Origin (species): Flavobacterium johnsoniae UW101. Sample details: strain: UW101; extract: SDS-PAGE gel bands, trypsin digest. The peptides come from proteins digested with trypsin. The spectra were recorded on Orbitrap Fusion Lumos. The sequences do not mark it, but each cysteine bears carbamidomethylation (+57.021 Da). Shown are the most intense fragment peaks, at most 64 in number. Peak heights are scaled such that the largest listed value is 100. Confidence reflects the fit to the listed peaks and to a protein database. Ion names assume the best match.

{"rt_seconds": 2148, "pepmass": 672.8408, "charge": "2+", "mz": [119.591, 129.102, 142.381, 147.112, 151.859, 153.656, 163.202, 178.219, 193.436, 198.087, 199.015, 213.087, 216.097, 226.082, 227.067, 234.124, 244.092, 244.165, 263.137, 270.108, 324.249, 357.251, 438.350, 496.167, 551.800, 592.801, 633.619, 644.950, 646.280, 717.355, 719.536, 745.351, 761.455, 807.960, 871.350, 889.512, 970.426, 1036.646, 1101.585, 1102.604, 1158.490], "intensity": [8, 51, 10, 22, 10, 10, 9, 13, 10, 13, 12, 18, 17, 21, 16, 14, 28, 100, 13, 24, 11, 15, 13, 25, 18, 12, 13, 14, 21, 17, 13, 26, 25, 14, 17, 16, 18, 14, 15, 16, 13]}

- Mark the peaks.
  m/z 147.11: y1 +K
m/z 244.17: y2 +P
m/z 357.25: y3 +I
m/z 761.46: y7
m/z 889.51: y9 +GA
m/z 1101.59: y11 +PD
m/z 244.09: b2 +QD
m/z 129.10: y1-H2O
m/z 226.08: b2-H2O
m/z 227.07: b2-NH3
m/z 496.17: b5-NH3
m/z 871.35: b9-H2O
m/z 970.43: b10-H2O
m/z 216.10: a2
m/z 213.09: int(DP)
m/z 270.11: int(PDG)

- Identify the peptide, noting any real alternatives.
  1) QDPDGAYAAVIPK | 0.99

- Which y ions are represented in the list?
  y1, y2, y3, y7, y9 and y11.

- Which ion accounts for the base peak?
  m/z: 244.165 | Ion: y2 | Description: the last 2 residues (PK), charge 1+

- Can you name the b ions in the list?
  b2.